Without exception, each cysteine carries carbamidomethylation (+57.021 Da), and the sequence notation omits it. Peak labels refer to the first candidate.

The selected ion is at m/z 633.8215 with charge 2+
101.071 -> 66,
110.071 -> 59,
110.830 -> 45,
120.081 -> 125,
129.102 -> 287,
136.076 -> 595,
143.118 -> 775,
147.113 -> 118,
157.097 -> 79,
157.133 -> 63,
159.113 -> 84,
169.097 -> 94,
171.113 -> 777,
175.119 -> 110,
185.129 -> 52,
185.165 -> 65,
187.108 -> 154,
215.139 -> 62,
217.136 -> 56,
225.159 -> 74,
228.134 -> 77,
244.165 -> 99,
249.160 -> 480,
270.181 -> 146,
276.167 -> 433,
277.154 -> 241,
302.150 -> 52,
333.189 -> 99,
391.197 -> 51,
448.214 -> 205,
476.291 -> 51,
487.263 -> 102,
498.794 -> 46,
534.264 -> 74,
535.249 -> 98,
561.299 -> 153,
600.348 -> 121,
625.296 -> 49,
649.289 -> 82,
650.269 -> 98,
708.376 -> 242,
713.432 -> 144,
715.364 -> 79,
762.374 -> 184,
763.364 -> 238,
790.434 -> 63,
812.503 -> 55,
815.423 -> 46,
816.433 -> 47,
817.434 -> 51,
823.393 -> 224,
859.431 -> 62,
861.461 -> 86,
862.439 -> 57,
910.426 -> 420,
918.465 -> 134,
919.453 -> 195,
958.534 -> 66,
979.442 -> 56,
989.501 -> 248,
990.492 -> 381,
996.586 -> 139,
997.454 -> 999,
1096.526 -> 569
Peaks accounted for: {"136.076": "imm(Y)", "175.119": "y1", "228.134": "int(AGV)", "249.160": "a2", "270.181": "int(GVL)", "277.154": "b2", "333.189": "y3", "448.214": "y4", "535.249": "y5", "625.296": "precursor-NH3++", "650.269": "y6", "763.364": "y7", "862.439": "y8", "919.453": "y9", "990.492": "y10"}
Peptide matches:
1. YLAGVLDSN(+0.98)ASR - very likely
PTMs: deamidation on N9; Calculated mass: 1265.6252 Da; Bonds covered: 9 of 11; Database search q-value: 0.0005; Neutral mass: 1265.628 Da

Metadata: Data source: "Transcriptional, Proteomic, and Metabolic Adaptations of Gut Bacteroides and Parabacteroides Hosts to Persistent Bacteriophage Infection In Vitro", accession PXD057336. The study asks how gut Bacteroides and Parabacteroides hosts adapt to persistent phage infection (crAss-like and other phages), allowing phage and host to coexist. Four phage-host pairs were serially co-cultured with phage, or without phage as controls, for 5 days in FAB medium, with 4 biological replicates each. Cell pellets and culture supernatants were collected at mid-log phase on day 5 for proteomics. The proteins underwent trypsin digestion. Mass spectrometer Orbitrap Exploris 480, fragmentation HCD.